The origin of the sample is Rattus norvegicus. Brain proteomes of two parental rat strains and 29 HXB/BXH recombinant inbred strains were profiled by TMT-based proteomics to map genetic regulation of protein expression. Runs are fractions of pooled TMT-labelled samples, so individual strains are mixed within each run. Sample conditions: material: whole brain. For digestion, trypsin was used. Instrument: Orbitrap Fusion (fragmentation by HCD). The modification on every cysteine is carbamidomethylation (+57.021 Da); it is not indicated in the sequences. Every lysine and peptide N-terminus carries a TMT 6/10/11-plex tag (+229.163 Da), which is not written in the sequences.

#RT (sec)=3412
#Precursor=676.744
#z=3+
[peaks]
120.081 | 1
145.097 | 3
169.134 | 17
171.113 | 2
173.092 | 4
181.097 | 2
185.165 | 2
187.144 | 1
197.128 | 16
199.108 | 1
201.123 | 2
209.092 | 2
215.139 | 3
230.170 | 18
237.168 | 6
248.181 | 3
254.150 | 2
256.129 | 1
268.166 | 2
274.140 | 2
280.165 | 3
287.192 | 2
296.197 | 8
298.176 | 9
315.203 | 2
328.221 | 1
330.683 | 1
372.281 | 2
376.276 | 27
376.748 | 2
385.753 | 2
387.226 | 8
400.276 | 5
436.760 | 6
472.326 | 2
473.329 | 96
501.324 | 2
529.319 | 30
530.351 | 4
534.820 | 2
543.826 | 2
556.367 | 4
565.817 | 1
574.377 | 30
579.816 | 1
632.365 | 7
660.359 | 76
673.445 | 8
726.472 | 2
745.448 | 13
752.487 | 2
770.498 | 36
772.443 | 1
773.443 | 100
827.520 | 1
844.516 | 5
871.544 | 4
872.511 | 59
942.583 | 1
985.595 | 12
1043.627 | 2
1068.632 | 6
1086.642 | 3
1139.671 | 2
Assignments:
ion	m/z
y_1 +K	376.28
y_2 +P	473.33
y_2++	237.17
y_3 +T	574.38
y_4 +V	673.45
y_5 +P	770.50
y_5++	385.75
y_6 +T	871.54
y_7 +A	942.58
y_8 +T	1043.63
b_1 +G	287.19
b_2 +L	400.28
b_3 +E	529.32
b_4 +M	660.36
b_5 +L	773.44
b_6 +V	872.51
b_7 +L	985.60
b_8 +T	1086.64
y_3-H2O	556.37
y_4-H2O++	328.22
y_5-H2O	752.49
y_5-H2O++	376.75
b_8-H2O	1068.63
b_9-H2O	1139.67
a_2	372.28
a_3	501.32
a_4	632.37
a_5	745.45
a_6	844.52
internal TA-CO	145.10
internal PV-CO	169.13
internal TP-CO	171.11
internal TA	173.09
internal TP-H2O	181.10
internal LT-CO	187.14
internal PV	197.13
internal TP	199.11
internal VT	201.12
internal LT	215.14
internal TAT-H2O	256.13
internal TAT	274.14
internal TPV-H2O	280.17
internal TPV	298.18
internal LTAT	387.23
whole tag	230.17
Peptide: GLEMLVLTATPVTPK - almost certain, 99%
Modified residues: only the fixed ones
Formula: C87[13C]8H164N18[15N]2O25S
Theoretical neutral mass: 2027.2106 Da
Share of listed intensity explained: 93%
Bond coverage: 14 of 14
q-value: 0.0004
Source protein: F-box protein 41 (Fbxo41, A0A0G2K9A9)
Protein positions: 794-808
Taxon: Rattus norvegicus